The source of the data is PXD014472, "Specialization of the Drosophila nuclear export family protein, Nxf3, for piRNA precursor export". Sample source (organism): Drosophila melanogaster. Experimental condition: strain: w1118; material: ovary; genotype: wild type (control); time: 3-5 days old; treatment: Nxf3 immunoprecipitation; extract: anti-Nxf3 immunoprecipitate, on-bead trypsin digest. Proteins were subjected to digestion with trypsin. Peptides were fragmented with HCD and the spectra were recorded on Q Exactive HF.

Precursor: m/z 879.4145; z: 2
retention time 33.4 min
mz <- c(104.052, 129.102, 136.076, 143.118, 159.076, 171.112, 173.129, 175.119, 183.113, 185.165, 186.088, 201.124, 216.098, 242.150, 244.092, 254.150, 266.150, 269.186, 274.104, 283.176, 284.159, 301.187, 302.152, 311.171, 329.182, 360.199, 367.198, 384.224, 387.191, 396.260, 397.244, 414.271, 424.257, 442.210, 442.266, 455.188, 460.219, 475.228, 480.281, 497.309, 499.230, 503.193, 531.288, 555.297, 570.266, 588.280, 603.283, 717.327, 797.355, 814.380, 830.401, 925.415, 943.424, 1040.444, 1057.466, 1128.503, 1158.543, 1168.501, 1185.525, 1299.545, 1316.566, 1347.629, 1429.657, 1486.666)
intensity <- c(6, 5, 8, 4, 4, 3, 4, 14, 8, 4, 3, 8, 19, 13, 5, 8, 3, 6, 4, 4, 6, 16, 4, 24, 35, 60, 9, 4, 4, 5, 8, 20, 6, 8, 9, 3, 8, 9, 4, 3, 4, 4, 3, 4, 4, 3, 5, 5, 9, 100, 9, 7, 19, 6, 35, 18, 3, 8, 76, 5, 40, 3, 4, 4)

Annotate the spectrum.
y1+ (175.119), y3+ (360.199), y4+ (475.228), y5+ (603.283), y6+ (717.327), y7+ (814.380), y8+ (943.424), y9+ (1057.466), y10+ (1128.503), y11+ (1185.525), y12+ (1316.566), y13+ (1429.657), y14+ (1486.666), b2+ (201.124), b4+ (329.182), b5+ (442.266), y7-NH3+ (797.355), y8-H2O+ (925.415), y9-NH3+ (1040.444), y11-NH3+ (1168.501), y12-NH3+ (1299.545), b2-H2O+ (183.113), b3-H2O+ (254.150), b4-H2O+ (311.171), b5-H2O+ (424.257), b6-H2O+ (555.297), a2+ (173.129), a4+ (301.187), a5+ (414.271), internal GL-CO (143.118), internal SA (159.076), internal GL (171.112), internal AN (186.088), internal SAG (216.098), internal AGL (242.150), internal NE (244.092), internal GLM (302.152), internal NEPN (455.188), imm(M) (104.052)

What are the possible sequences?
LSAGLMGANEPNQDGQR (secure, 99%)

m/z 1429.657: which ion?
m/z 1429.657 is assigned as y13+, that is, the last 13 residues (LMGANEPNQDGQR), charge 1+.

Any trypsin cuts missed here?
No, none.

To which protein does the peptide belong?
3-hydroxyacyl-CoA dehydrogenase type-2 (scu, O18404), residues 125 to 141.

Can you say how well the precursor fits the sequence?
Expected m/z 879.4154; deviation -1.0 ppm.